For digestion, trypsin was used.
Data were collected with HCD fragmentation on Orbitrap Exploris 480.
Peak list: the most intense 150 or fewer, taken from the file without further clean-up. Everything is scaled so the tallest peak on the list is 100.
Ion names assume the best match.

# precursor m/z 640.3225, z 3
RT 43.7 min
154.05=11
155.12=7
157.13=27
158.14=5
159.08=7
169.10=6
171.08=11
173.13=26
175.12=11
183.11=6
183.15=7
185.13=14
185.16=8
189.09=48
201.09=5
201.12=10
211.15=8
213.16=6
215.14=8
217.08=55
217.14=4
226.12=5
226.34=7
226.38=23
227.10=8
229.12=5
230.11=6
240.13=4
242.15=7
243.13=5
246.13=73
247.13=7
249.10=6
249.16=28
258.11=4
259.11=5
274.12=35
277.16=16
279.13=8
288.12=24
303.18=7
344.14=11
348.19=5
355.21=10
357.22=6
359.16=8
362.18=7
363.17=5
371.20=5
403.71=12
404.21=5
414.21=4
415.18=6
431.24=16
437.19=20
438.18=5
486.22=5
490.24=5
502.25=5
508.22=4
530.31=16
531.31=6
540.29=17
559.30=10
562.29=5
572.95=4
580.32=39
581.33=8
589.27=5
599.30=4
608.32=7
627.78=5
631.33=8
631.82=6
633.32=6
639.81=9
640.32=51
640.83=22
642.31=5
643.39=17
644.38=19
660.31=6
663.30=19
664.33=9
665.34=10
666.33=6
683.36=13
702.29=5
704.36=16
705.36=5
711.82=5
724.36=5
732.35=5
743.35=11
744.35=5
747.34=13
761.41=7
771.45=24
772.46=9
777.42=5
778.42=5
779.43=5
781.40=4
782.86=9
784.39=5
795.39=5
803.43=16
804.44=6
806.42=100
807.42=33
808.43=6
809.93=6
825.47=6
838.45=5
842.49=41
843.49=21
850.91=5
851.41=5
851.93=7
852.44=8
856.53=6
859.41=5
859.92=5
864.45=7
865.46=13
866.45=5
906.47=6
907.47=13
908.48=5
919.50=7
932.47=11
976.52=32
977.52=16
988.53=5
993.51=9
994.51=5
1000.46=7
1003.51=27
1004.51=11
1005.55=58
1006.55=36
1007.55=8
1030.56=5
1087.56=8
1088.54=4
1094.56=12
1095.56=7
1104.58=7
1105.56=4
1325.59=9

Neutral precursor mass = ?
Taking the proton mass 1.00728 off the m/z and then multiplying by 3 gives 1917.946 Da.

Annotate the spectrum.
189.09 (a2), 201.12 (y2-NH3), 217.08 (b2), 288.12 (b3), 344.14 (int LDD), 355.21 (y3), 359.16 (b4), 403.71 (y7^2), 404.21 (y7^2 isotope), 415.18 (int ALDD), 580.32 (y5), 581.33 (y5 isotope), 640.32 (parent^3), 660.31 (int PEPQHA), 702.29 (b7), 724.36 (y13^2), 806.42 (y7), 807.42 (y7 isotope), 808.43 (y7 2nd isotope), 919.50 (y8), 976.52 (y9), 977.52 (y9 isotope), 1000.46 (b10), 1087.56 (y10-NH3), 1104.58 (y10)

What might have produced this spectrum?
SEAALDDLQGLPEPQHAK
Confidence: firm

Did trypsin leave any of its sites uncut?
No missed sites.

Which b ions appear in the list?
b2, b3, b4, b7 and b10.

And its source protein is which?
CRACD-like protein (CRACDL, Q6NV74), residues 609 to 626.